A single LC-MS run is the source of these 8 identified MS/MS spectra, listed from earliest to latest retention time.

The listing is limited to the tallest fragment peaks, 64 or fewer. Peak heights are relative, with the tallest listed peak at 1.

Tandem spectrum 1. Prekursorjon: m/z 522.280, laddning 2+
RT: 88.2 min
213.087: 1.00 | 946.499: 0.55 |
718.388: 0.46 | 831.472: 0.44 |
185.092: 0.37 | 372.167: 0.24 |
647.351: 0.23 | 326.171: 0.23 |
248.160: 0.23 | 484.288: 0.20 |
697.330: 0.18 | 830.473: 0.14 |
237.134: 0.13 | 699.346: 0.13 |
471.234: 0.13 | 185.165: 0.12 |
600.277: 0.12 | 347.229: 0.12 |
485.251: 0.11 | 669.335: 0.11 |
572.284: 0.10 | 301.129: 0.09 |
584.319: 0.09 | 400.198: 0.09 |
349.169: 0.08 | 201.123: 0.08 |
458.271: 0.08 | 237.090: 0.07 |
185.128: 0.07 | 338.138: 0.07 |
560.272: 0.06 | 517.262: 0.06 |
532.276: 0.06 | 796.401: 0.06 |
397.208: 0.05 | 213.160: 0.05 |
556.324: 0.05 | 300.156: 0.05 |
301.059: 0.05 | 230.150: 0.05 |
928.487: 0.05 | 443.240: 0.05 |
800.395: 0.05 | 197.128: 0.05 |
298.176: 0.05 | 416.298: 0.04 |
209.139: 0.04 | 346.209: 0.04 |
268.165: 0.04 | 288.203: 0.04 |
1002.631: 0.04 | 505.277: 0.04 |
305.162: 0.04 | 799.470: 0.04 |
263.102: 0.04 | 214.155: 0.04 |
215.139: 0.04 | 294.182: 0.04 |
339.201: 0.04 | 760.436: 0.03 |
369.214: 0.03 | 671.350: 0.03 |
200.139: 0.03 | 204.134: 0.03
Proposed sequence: PDIAYHVTK, very high
Peak annotations:
  185.092 a2
  185.128 internal IA
  201.123 internal VT
  209.139 internal HV-CO
  213.087 b2
  230.150 y2-H2O
  237.134 internal HV
  248.160 y2
  298.176 a3
  300.156 internal DIA
  301.129 internal YH
  326.171 b3
  347.229 y3
  349.169 b6 2+
  369.214 a4
  372.167 internal AYH
  397.208 b4
  400.198 internal YHV
  471.234 internal AYHV
  484.288 y4
  485.251 internal IAYH
  532.276 a5
  560.272 b5
  647.351 y5
  669.335 a6
  697.330 b6
  718.388 y6
  796.401 b7
  831.472 y7
  928.487 y8-H2O
  946.499 y8

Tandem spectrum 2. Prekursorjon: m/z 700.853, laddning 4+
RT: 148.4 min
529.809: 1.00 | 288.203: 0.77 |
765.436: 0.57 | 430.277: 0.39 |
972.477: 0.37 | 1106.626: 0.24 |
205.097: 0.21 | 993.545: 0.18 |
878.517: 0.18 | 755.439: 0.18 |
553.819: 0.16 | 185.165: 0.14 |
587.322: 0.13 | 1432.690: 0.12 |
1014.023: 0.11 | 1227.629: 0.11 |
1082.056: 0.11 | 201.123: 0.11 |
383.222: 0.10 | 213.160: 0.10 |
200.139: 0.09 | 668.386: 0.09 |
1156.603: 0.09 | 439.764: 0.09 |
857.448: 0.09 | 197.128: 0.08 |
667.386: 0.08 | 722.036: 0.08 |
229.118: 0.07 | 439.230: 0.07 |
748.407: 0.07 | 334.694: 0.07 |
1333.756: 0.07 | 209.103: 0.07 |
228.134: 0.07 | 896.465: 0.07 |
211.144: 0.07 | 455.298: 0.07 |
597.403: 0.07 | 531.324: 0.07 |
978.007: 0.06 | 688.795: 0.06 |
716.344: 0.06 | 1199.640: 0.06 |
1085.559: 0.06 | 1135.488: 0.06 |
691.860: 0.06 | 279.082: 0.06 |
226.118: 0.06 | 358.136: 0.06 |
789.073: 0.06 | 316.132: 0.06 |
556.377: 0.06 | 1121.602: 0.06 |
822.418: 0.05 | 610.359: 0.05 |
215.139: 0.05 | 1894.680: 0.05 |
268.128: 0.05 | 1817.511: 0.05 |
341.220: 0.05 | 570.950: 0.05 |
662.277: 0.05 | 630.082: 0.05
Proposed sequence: GFMTTVHAYTNDQNILDLPHKDLR via the M+1 peak, very high
Peak annotations:
  205.097 b2
  288.203 y2
  334.694 y5 2+
  341.220 internal NIL
  358.136 internal NDQ
  383.222 y6 2+
  439.230 internal TTVH
  439.764 y7 2+
  531.324 y4
  553.819 y9 2+
  610.359 y10 2+
  667.386 y11 2+
  668.386 y5
  748.407 y6-NH3
  765.436 y6
  878.517 y7
  896.465 y15 2+
  978.007 y16 2+
  993.545 y8
  1082.056 y18 2+
  1106.626 y9
  1333.756 y11

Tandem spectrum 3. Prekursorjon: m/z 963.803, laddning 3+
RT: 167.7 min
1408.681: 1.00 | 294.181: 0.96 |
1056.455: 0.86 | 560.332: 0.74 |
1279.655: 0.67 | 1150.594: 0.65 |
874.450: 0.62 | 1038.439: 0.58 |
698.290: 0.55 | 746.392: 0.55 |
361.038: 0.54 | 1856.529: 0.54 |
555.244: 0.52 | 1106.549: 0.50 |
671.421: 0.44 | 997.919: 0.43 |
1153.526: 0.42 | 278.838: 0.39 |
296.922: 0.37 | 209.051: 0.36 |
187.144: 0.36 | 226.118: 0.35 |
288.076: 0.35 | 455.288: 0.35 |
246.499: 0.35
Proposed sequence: TMQAHEAWTPITLEEYLQADKWAR via the M+1 peak, high
Peak annotations:
  560.332 y4
  698.290 b6
  746.392 y6
  874.450 y7
  1038.439 b9-H2O
  1056.455 b9
  1150.594 y9
  1408.681 y11

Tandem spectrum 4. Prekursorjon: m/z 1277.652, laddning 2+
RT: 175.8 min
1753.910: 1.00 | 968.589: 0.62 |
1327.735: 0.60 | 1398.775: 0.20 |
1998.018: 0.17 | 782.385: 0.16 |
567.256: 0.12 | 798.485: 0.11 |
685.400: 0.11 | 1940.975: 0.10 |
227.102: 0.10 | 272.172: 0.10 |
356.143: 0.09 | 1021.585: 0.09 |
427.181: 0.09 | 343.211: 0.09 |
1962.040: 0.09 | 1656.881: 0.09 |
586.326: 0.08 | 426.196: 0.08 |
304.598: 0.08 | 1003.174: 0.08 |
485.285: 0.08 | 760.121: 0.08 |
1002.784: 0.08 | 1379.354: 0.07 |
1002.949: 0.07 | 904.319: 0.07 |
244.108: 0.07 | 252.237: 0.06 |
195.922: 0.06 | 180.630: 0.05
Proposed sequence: LGDGTLGWPEEAPFDGIIVTAAAPR via the M+1 peak, high
Peak annotations:
  227.102 internal PE
  244.108 internal GW
  272.172 y2
  343.211 y3
  356.143 internal PEE
  426.196 b5-H2O
  427.181 internal PEEA
  485.285 y5
  586.326 y6
  685.400 y7
  782.385 b8-H2O
  798.485 y8
  968.589 y10
  1327.735 y13
  1398.775 y14
  1656.881 y16
  1753.910 y17

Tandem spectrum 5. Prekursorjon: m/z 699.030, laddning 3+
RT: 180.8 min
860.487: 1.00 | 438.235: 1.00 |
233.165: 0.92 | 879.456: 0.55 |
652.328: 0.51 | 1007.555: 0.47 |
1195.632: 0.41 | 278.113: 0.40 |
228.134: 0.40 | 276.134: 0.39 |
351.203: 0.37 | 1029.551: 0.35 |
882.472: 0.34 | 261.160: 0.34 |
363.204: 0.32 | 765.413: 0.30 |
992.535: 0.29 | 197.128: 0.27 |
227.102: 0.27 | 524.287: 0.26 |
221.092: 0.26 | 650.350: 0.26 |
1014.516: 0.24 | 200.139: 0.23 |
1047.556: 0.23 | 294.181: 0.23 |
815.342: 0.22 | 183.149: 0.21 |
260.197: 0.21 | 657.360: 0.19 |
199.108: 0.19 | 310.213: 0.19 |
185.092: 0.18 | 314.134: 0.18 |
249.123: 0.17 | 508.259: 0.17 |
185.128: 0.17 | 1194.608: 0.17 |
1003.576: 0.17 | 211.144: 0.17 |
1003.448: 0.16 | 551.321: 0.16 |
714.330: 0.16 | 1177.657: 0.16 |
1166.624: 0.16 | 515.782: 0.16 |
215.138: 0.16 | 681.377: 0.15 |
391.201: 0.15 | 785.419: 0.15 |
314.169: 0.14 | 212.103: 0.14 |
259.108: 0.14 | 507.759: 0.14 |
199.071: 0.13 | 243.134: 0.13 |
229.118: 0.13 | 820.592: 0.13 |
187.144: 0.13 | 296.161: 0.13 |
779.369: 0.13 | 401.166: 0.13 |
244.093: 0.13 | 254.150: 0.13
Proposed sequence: FQPESSLEALLNIGYGDLK via the M+1 peak, high
Peak annotations:
  259.108 b2-NH3
  260.197 y2
  276.134 b2
  652.328 y6
  765.413 y7
  879.456 y8
  992.535 y9

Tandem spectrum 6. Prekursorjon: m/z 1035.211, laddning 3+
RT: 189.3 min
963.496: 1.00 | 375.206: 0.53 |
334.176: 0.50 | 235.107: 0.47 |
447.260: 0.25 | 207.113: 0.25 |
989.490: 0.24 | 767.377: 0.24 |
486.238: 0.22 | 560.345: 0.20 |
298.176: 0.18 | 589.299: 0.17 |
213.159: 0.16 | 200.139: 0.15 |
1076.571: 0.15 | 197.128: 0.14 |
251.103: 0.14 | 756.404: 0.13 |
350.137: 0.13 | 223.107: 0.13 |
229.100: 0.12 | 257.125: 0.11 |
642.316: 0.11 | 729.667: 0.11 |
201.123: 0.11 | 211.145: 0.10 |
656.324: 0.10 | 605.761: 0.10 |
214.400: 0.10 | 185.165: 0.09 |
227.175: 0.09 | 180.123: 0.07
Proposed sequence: AYVLIDEQGLVLLSYSDFLPVTYQPMK via the M+1 peak, high
Peak annotations:
  185.165 internal VL-CO
  197.128 internal PV
  201.123 internal LS
  207.113 a2
  211.145 internal LP
  213.159 internal VL
  223.107 internal SY-CO
  227.175 internal LI
  229.100 internal PM
  235.107 b2
  251.103 internal SY
  298.176 internal PVT
  334.176 b3
  350.137 internal SDF
  375.206 y3
  447.260 b4
  486.238 y4-NH3
  560.345 b5
  589.299 internal PVTYQ
  767.377 y6
  963.496 y8
  989.490 b9
  1076.571 y9

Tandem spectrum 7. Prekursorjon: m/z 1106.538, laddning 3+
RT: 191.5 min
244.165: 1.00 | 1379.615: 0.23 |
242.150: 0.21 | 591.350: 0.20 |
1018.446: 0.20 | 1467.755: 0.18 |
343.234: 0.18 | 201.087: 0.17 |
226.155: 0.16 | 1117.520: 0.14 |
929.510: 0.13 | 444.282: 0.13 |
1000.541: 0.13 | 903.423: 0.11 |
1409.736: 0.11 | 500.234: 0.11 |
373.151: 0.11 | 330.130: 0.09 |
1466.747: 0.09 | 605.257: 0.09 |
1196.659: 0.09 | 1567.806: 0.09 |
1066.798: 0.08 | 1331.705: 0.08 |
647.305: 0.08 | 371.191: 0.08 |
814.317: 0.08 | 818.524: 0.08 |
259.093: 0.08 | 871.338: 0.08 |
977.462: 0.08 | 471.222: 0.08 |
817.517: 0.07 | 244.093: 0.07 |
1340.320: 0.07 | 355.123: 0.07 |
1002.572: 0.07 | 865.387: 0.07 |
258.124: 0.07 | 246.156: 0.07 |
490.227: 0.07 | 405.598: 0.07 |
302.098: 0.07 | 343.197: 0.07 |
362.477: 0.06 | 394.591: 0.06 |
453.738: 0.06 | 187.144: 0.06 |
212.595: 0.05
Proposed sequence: AVAEEFQQDVFDWALTGGEDYQLLFTVPK via the M+1 peak, very high
Peak annotations:
  201.087 internal AE
  226.155 y2-H2O
  242.150 b3
  244.093 internal QD
  244.165 y2
  258.124 internal WA
  259.093 internal EE
  302.098 internal GED
  330.130 internal AEE
  343.197 a4
  343.234 y3
  371.191 b4
  373.151 internal DWA
  444.282 y4
  471.222 internal QQDV
  490.227 internal QDVF
  500.234 b5
  591.350 y5
  647.305 b6
  817.517 y7
  818.524 y7 M+1
  903.423 b8
  1018.446 b9
  1117.520 b10
  1379.615 b12
  1409.736 y12
  1466.747 y13
  1467.755 y13 M+1
  1567.806 y14

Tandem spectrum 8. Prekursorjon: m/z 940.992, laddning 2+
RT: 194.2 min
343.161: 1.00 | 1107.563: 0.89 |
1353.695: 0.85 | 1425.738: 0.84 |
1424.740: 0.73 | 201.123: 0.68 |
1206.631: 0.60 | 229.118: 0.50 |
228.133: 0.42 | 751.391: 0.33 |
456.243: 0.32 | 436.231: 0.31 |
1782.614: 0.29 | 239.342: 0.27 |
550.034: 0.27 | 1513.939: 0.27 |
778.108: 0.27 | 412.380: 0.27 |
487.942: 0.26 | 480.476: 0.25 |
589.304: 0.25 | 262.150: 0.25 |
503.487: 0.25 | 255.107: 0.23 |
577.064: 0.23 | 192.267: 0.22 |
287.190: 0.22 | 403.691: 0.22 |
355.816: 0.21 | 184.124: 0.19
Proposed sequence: DINIAFVNELAMIFNR via the M+1 peak, very high
Peak annotations:
  201.123 a2
  228.133 internal IN
  229.118 b2
  343.161 b3
  436.231 y3
  456.243 b4
  751.391 y6
  1107.563 y9
  1206.631 y10
  1353.695 y11
  1424.740 y12
  1425.738 y12 M+1

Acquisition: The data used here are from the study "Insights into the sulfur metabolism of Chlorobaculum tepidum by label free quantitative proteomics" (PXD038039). Sample organism: Chlorobaculum tepidum TLS. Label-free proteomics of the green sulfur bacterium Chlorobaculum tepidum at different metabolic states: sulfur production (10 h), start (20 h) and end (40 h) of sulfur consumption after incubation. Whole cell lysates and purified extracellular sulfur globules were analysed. Protease for the digest: trypsin. Fragmentation was done with HCD.